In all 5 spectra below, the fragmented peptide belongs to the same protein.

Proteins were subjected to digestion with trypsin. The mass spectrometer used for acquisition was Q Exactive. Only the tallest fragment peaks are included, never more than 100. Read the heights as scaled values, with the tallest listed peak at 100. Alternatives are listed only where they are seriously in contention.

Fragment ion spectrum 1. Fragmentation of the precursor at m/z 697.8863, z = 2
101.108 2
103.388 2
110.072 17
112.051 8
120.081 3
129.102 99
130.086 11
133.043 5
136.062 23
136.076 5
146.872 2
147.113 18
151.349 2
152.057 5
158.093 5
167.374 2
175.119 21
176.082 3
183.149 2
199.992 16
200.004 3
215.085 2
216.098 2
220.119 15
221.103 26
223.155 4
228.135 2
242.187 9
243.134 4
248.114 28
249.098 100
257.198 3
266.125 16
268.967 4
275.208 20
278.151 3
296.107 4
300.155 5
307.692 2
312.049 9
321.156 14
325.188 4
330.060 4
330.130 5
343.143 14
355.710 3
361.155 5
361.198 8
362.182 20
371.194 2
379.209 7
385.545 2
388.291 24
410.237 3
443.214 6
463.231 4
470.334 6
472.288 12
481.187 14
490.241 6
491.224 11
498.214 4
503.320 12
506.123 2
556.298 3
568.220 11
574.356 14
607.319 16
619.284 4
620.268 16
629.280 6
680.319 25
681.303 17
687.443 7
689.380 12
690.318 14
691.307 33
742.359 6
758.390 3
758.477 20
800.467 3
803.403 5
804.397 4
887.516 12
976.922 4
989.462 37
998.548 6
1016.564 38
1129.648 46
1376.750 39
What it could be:
* QHIEEAIADLKK, 99%
Assigned peaks: b2-NH3 (249.098); y1-H2O (129.102); y10 (1129.648); y9 (1016.564); b9-H2O (989.462); b6-NH3 (691.307); b2-H2O (248.114); y3 (388.291); b3-NH3 (362.182); y7 (758.477); y2 (275.208); y1 (147.113); H immonium (110.072); b5-NH3 (620.268); b2 (266.125); y5 (574.356); b6-H2O (690.318); y8 (887.516); y4 (503.320); b4-NH3 (491.224); y1-NH3 (130.086); int. LK (242.187); b3-H2O (361.198); b3 (379.209); y6 (687.443); b4-H2O (490.241); int. IEEA (443.214); y9-H2O (998.548); int. EEA (330.130); b7-H2O (803.403); int. IAD (300.155); b7-NH3 (804.397); b5-H2O (619.284); int. IE (243.134); y2-H2O (257.198); int. AIAD (371.194); K immonium (101.108)

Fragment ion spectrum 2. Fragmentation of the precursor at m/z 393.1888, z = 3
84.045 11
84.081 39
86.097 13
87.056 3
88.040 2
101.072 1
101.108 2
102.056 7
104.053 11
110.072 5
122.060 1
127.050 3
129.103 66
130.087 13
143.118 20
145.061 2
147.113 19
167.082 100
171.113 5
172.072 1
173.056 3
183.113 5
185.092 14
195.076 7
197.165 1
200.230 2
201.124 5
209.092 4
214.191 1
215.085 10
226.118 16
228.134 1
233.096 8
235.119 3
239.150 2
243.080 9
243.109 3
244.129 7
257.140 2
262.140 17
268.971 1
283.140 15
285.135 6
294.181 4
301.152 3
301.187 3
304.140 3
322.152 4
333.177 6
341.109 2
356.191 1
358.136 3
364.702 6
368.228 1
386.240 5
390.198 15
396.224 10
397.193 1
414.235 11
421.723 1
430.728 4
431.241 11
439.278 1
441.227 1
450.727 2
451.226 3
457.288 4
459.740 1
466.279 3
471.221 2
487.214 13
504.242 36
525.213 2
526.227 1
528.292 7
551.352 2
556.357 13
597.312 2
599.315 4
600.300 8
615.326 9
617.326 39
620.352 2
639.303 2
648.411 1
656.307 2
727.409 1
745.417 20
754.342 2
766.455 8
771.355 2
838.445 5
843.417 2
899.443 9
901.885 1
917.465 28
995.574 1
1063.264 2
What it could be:
* EMGDKINGADK, 99%
Assigned peaks: y1-H2O (129.103); y6 (617.326); K-NH3 immonium (84.081); y5 (504.242); y9 (917.465); y7 (745.417); y1 (147.113); y2 (262.140); y4 (390.198); L/I immonium (86.097); y1-NH3 (130.087); y5-NH3 (487.214); int. GDKI (414.235); E-H2O immonium (84.045); M immonium (104.053); b2-H2O (243.080); a2 (233.096); y6-NH3 (600.300); y2-H2O (244.129); a1 (102.056); y7-NH3^2 (364.702); y3 (333.177); y6-H2O (599.315); y8^2 (430.728); N immonium (87.056); int. NGA (243.109); int. NGAD (358.136); int. GDK (301.152); b6-H2O (656.307); y9-NH3^2 (450.727); D immonium (88.040); y8-NH3 (843.417); K immonium (101.108); y8-H2O^2 (421.723); int. INGA (356.191); y7-H2O (727.409)

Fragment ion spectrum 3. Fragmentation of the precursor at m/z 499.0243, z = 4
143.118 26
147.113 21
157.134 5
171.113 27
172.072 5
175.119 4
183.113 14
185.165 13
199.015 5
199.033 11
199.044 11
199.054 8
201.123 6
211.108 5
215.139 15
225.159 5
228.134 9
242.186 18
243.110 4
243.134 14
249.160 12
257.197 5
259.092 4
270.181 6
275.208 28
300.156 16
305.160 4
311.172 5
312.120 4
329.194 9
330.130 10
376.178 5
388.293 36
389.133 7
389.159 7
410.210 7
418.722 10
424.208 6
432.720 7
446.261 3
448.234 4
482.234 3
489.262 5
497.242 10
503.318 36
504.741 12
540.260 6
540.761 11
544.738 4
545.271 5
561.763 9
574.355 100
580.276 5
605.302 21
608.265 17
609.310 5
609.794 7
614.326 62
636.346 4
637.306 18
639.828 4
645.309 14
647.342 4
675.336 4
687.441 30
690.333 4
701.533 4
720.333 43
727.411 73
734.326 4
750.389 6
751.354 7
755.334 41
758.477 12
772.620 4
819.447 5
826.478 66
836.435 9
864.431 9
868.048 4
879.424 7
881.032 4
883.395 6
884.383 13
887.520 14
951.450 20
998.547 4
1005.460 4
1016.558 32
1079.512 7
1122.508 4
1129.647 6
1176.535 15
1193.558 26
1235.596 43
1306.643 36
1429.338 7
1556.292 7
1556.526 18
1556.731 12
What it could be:
* INGADKQHIEEAIADLKK, 99%
Assigned peaks: y5 (574.355); b11 (1235.596); y4 (503.318); y3 (388.293); b12 (1306.643); y9 (1016.558); y6 (687.441); y2 (275.208); y1 (147.113); int. IAD (300.156); b12-NH3^2 (645.309); y8 (887.520); y7 (758.477); int. EEA (330.130); b2 (228.134); b8 (864.431); a8 (836.435); b11-NH3^2 (609.794); b8^2 (432.720); b8-NH3^2 (424.208); y10 (1129.647); y14^2 (819.447); y2-H2O (257.197); b2-NH3 (211.108); b9^2 (489.262); b10-NH3^2 (545.271); y9-H2O (998.547); int. NGA (243.110); int. EEA-H2O (312.120)
Probable co-eluting peptide: AVVIDINPR (2+), giving b2 (171.113); y1 (175.119); b3 (270.181); y5 (614.326); y6 (727.411); y7 (826.478)

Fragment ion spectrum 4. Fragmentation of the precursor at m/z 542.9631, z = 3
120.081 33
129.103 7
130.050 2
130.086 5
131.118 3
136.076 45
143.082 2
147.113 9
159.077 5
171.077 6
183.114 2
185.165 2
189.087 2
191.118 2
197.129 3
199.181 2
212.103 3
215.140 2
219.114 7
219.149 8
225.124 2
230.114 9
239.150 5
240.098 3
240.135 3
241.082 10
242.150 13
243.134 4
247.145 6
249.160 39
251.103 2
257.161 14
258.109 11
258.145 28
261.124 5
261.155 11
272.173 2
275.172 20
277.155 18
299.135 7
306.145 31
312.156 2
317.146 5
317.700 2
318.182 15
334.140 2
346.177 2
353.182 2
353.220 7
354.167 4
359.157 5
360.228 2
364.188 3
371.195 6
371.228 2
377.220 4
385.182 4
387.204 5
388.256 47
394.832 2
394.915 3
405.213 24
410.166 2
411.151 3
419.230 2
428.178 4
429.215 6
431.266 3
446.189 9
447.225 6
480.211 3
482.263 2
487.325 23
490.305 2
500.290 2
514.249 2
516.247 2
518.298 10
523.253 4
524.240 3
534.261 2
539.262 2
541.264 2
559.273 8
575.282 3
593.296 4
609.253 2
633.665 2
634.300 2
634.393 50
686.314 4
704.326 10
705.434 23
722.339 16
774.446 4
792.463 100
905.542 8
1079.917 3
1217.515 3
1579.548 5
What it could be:
* LYSTQEISAFVLQK, 99%
Assigned peaks: y7 (792.463); y5 (634.393); y3 (388.256); Y immonium (136.076); a2 (249.160); F immonium (120.081); int. SAF (306.145); y2-NH3 (258.145); int. SAFV (405.213); y4 (487.325); y6 (705.434); y2 (275.172); b2 (277.155); b6 (722.339); int. AFV (318.182); y2-H2O (257.161); int. LQ (242.150); int. QE (258.109); b6-H2O (704.326); y1 (147.113); int. STQE (446.189); int. TQ (230.114); y8 (905.542); int. FV-CO (219.149); y6^2 (353.220); y1-H2O (129.103); int. AF (219.114); int. STQ-H2O (299.135); int. ST-H2O (171.077); b4-H2O (447.225); int. FV (247.145); int. QEI (371.195); int. STQ (317.146); int. TQE (359.157); int. SA (159.077); y1-NH3 (130.086); y7-H2O (774.446); b5 (593.296); int. EI (243.134); int. YSTQ (480.211); int. AFVL (431.266); b3 (364.188); int. TQ-H2O (212.103); int. QE-H2O (240.098); b5-H2O (575.282); b3-H2O (346.177); int. AF-CO (191.118); int. ISAF (419.230); int. QEI-H2O (353.182); int. EI-H2O (225.124); y5^2 (317.700); int. ST (189.087); int. EI-CO (215.140); y3-NH3 (371.228); int. FVL (360.228); int. YS (251.103)

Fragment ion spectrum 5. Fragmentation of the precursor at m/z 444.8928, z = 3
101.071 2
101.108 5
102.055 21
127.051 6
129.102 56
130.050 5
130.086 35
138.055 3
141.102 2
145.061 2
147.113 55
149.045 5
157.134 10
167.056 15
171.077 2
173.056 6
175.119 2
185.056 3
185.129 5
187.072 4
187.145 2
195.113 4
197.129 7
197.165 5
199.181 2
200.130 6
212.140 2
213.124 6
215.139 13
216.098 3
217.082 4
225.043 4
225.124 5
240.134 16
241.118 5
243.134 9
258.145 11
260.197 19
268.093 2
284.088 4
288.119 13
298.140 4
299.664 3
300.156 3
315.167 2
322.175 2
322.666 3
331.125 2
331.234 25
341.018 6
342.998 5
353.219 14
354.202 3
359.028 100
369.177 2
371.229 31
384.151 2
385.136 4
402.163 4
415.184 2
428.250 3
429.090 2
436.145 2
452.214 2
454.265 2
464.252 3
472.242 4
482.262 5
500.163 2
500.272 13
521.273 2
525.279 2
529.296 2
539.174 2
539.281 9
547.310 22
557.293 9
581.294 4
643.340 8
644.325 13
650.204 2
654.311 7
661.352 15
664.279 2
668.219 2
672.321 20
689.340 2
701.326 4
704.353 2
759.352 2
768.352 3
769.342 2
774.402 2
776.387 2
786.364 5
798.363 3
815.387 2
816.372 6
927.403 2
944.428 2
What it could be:
* KELEGDNTDAIK, 99%
Assigned peaks: y1-H2O (129.102); y1 (147.113); y1-NH3 (130.086); b3 (371.229); y3 (331.234); y5 (547.310); E immonium (102.055); b6 (672.321); y2 (260.197); b2-H2O (240.134); y6 (661.352); b3-H2O (353.219); b4 (500.272); y6-NH3 (644.325); int. EL-CO (215.139); int. TDA (288.119); b2 (258.145); int. AI-CO (157.134); b5 (557.293); b5-H2O (539.281); int. EL (243.134); y6-H2O (643.340); b6-H2O (654.311); int. GD (173.056); y8-NH3 (816.372); int. AI (185.129); b2-NH3 (241.118); b4-H2O (482.262); int. EL-H2O (225.124); a1 (101.108); b7 (786.364); int. EG (187.072); int. TD (217.082); int. NTDA (402.163); int. LEG (300.156); b7-H2O (768.352); b3-NH3 (354.202); int. NT (216.098); y6-NH3^2 (322.666); y4-H2O (428.250); y7-NH3 (759.352); y9-H2O (944.428); y6-H2O^2 (322.175); int. DNT (331.125); int. GD-CO (145.061); y8-H2O (815.387); int. LEGD (415.184); b7-NH3 (769.342); y5-H2O (529.296)

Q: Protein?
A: Chaperone protein DnaK (dnaK, A0A0B7GVT9, Treponema phagedenis).

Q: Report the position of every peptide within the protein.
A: LYSTQEISAFVLQK (106-119), EMGDKINGADK (546-556), INGADKQHIEEAIADLKK (551-568), QHIEEAIADLKK (557-568), KELEGDNTDAIK (568-579).

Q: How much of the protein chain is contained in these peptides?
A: 8% of the sequence (48 out of 637 residues).